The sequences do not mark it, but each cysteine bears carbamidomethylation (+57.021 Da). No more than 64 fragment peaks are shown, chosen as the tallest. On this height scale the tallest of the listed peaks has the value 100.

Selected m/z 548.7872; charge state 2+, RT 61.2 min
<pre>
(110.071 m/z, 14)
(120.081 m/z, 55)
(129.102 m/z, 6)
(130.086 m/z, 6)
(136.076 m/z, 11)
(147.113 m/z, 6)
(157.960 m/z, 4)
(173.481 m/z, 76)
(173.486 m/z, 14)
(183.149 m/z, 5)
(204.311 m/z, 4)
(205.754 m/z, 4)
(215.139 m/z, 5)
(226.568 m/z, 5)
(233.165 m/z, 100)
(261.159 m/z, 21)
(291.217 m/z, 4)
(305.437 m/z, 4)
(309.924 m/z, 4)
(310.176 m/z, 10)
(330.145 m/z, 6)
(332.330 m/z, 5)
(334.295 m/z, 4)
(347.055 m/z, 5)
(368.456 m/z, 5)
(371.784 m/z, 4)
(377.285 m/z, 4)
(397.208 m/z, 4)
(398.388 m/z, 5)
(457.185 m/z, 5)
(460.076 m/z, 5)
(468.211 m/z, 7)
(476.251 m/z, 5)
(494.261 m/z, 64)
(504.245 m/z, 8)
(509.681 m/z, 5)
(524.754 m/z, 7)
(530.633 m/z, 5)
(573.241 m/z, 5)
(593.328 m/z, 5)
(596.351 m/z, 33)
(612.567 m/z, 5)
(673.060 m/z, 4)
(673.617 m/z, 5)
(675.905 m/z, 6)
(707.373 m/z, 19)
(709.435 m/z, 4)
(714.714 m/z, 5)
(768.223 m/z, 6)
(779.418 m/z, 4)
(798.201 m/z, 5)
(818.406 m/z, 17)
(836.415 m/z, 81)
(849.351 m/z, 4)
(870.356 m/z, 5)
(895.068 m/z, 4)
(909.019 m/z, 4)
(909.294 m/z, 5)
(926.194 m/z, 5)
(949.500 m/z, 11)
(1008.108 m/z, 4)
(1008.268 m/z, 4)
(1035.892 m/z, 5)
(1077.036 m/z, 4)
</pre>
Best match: FIENVPSYK
Confidence: 0.99
Modifications: none
Elemental formula: C52H77N11O15
Mass error: -0.2 ppm
Cleavages seen: 8 of 8
Precursor neutral mass: 1095.560 Da
Specificity: one end was not made by the enzyme
Marked peaks: 233.165 is a2 | 836.415 is y7 | 494.261 is y4 | 120.081 is imm F | 261.159 is b2 | 707.373 is y6 | 818.406 is y7-18 | 949.500 is y8 | 136.076 is imm Y | 310.176 is y2 | 504.245 is b4 | 130.086 is y1-17 | 147.113 is y1 | 129.102 is y1-18 | 476.251 is y4-18 | 593.328 is y5 | 397.208 is y3

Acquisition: Sample organism: Chlamydomonas reinhardtii. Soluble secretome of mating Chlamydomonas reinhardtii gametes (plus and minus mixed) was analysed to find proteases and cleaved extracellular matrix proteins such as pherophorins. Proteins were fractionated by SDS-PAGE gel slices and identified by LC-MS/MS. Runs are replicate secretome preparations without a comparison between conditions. Enzyme: trypsin. Precursors were fragmented using HCD; instrument: Orbitrap Fusion.